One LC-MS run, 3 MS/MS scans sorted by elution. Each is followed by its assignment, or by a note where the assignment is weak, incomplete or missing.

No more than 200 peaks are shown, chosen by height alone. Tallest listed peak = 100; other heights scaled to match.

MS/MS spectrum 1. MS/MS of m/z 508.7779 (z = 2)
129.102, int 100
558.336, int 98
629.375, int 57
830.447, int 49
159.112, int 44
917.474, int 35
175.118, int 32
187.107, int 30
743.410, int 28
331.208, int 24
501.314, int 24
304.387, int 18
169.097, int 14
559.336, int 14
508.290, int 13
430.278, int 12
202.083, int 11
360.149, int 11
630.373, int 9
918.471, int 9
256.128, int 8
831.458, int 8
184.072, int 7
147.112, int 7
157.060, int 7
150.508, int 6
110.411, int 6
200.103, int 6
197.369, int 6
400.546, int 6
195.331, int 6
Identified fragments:
175.118: y1
331.208: y3
430.278: y4
501.314: y5
558.336: y6
629.375: y7
743.410: y8
830.447: y9
917.474: y10
187.107: b2
169.097: b2-H2O
256.128: b3-H2O
159.112: a2
184.072: int SN-H2O
200.103: int AGA
202.083: int SN
360.149: int SSNA
559.336: y6 iso1
630.373: y7 iso1
831.458: y9 iso1
918.471: y10 iso1
Possible identities:
1. VSSNAGAVGVR: 0.99

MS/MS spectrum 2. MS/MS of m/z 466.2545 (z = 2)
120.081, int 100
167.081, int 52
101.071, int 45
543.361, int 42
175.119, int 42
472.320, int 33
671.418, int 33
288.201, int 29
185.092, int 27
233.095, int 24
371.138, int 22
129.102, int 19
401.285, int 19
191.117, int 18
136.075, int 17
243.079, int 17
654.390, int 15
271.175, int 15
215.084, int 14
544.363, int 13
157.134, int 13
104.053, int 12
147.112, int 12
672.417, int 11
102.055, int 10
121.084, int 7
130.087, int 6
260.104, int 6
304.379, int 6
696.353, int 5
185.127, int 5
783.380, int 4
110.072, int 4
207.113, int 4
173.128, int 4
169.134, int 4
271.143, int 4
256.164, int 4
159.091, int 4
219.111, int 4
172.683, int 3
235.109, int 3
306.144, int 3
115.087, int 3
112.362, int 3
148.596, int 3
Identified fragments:
175.119: y1
288.201: y2
401.285: y3
472.320: y4
543.361: y5
671.418: y6
271.175: y2-NH3
654.390: y6-NH3
243.079: b2-H2O
371.138: b3-H2O
102.055: a1
233.095: a2
157.134: int AI-CO
185.127: int AI
256.164: int AAI
260.104: int MQ
101.071: imm Q
104.053: imm M
544.363: y5 iso1
672.417: y6 iso1
Possible identities:
1. EMQAAILR: 0.98

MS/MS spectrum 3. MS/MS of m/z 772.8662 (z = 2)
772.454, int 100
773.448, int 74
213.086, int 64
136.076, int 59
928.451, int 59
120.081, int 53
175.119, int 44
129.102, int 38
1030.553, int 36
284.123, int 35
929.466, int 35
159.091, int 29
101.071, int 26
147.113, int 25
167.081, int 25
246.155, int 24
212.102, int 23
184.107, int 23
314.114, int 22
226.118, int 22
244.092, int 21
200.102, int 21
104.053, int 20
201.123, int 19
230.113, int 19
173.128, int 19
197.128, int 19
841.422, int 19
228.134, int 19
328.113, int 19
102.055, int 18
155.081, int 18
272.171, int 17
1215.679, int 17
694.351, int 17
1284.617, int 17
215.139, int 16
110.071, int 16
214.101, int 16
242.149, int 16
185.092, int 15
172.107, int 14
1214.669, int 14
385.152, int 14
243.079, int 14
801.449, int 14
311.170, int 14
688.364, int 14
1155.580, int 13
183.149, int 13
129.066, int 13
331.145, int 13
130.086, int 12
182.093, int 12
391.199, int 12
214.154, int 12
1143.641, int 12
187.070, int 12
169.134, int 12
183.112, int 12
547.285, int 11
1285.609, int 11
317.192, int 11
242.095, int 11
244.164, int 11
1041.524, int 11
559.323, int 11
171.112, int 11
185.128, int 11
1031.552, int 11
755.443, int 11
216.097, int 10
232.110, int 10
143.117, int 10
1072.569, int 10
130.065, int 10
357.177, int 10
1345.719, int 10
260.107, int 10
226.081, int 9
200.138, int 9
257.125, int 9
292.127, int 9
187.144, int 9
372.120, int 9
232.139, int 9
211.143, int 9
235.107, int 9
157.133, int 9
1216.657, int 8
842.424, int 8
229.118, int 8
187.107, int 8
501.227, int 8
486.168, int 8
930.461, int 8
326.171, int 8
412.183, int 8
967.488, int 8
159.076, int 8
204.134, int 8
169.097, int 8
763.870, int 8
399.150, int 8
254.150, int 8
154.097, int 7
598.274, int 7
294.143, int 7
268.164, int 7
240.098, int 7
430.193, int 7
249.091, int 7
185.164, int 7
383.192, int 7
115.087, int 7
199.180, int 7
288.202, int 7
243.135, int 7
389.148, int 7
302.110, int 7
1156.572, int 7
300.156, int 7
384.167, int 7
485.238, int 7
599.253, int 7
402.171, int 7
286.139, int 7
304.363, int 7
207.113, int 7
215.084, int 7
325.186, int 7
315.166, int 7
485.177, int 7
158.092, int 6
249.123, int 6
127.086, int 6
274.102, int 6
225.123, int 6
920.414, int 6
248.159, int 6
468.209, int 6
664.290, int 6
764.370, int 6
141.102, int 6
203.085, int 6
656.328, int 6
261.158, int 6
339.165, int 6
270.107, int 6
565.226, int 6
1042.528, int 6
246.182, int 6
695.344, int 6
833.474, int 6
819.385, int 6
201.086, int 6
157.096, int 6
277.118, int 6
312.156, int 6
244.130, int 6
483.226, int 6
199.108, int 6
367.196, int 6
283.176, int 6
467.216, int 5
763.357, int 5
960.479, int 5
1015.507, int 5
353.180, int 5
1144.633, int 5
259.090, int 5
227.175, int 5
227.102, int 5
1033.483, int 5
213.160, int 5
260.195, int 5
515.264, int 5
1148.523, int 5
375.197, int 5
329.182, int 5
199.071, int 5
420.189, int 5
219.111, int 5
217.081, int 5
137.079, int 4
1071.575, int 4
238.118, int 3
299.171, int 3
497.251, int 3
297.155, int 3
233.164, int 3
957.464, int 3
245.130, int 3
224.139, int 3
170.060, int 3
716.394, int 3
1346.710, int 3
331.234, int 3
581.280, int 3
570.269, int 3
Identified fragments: nothing assigned
Possible identities: no peptide assigned

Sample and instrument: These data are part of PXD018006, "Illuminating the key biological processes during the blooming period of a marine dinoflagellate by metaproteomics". organism=Prorocentrum donghaiense. Recorded for this sample: material: cells (field phytoplankton); setting: coastal sea, dinoflagellate bloom area; extract: tryptic peptides, high-pH reversed-phase fraction. The peptides result from digestion with trypsin. Peptides were fragmented with HCD and the spectra were recorded on Q Exactive HF.